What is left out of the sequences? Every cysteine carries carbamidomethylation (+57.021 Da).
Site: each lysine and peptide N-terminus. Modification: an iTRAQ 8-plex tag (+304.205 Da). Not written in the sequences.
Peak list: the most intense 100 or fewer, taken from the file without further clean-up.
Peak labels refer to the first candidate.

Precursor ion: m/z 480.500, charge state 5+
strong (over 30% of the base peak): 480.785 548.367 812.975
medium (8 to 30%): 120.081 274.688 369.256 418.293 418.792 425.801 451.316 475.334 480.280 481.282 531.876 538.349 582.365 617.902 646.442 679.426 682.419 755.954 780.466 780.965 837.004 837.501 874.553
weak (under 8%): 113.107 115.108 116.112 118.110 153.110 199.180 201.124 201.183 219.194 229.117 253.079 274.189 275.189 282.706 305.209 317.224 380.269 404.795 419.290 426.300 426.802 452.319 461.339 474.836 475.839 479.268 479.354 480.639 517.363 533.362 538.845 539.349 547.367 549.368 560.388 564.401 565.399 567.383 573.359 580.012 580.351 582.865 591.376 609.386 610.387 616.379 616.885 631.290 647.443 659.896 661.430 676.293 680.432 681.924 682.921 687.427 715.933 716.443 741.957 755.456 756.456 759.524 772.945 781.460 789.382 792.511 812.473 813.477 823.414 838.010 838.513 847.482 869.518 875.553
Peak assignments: 451.316 -> y1; 548.367 -> y2; 274.688 -> y2(2+); 369.256 -> b1(2+); 418.792 -> b2(2+); 475.334 -> b3(2+); 531.876 -> b4(2+); 560.388 -> b5(2+); 617.902 -> b6(2+); 682.419 -> b7(2+); 755.954 -> b8(2+); 812.975 -> b9(2+); 869.518 -> b10(2+); 772.945 -> y11-H2O(2+); 609.386 -> b6-NH3(2+); 305.209 -> whole tag; 113.107 -> reporter; 115.108 -> reporter; 116.112 -> reporter; 118.110 -> reporter; 275.189 -> y2(2+) 13C; 419.290 -> b2(2+) 13C; 452.319 -> y1 13C; 475.839 -> b3(2+) 13C; 549.368 -> y2 13C; 682.921 -> b7(2+) 13C; 756.456 -> b8(2+) 13C; 813.477 -> b9(2+) 13C
Rank 1: KVLIGDEFNLLPK
P(correct): 0.99
Mods: only the fixed ones; Theoretical neutral mass: 2397.4763 Da; Share of listed intensity explained: 42%; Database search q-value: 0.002; Organism: Phaeodactylum tricornutum; Neutral mass: 2397.464 Da

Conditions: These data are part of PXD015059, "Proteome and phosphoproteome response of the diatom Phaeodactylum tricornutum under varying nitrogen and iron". Source organism: Phaeodactylum tricornutum. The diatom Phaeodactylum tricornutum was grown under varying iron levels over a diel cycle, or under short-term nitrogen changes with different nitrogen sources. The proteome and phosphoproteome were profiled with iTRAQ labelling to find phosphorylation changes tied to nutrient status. The sample: material: cells. Digestion enzyme: trypsin. Measurements were performed with LTQ Orbitrap Velos as the instrument.